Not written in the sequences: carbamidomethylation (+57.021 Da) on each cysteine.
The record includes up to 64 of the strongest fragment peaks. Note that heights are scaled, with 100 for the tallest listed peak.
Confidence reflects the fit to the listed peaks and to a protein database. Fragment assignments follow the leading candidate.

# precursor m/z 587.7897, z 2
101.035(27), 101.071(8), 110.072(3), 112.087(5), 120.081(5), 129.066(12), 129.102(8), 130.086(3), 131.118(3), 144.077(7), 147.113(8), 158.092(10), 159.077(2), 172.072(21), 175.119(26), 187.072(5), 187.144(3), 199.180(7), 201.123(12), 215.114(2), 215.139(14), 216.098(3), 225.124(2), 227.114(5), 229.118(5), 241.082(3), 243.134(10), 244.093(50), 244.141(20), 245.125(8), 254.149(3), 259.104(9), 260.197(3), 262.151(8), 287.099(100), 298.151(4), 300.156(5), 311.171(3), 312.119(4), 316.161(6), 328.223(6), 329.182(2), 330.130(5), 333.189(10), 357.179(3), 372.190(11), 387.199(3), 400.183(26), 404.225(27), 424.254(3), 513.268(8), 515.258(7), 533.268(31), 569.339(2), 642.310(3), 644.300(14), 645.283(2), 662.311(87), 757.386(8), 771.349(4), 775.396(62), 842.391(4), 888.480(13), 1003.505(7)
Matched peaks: {"287.099": "b3", "662.311": "y6", "775.396": "y7", "533.268": "y5", "404.225": "y4", "101.035": "b1", "400.183": "b4", "175.119": "y1", "172.072": "b2", "244.141": "y2-H2O", "644.300": "y6-H2O", "215.139": "internal-IE-CO", "888.480": "y8", "201.123": "internal-DL-CO", "372.190": "a4", "243.134": "internal-IE", "158.092": "y1-NH3", "333.189": "y3", "259.104": "a3", "513.268": "b5", "262.151": "y2", "757.386": "y7-H2O", "245.125": "y2-NH3", "1003.505": "y9", "515.258": "y5-H2O", "144.077": "a2", "316.161": "y3-NH3", "229.118": "internal-DL", "187.072": "internal-AD", "112.087": "imm. R-NH3", "300.156": "internal-ADL", "330.130": "internal-EEA", "312.119": "internal-EEA-H2O", "771.349": "b7", "842.391": "b8", "387.199": "y4-NH3", "642.310": "b6", "645.283": "y6-NH3", "225.124": "internal-IE-H2O", "159.077": "internal-AS"}
Suggested sequence: (carb)-GADLIEEAASR, 99%
PTMs: carbamylation on the N-terminus
Monoisotopic mass: 1173.5626 Da
Precursor mass error: +1.9 ppm

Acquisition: The analysed material came from Homo sapiens. Sample details: clinical group: histologically normal; time: adult; material: monocytes; extract: basic reversed-phase peptide fractionation; method: basic reversed-phase fractionation, LTQ Orbitrap Velos; fraction: 12. The protease used was trypsin. Ions fragmented via HCD.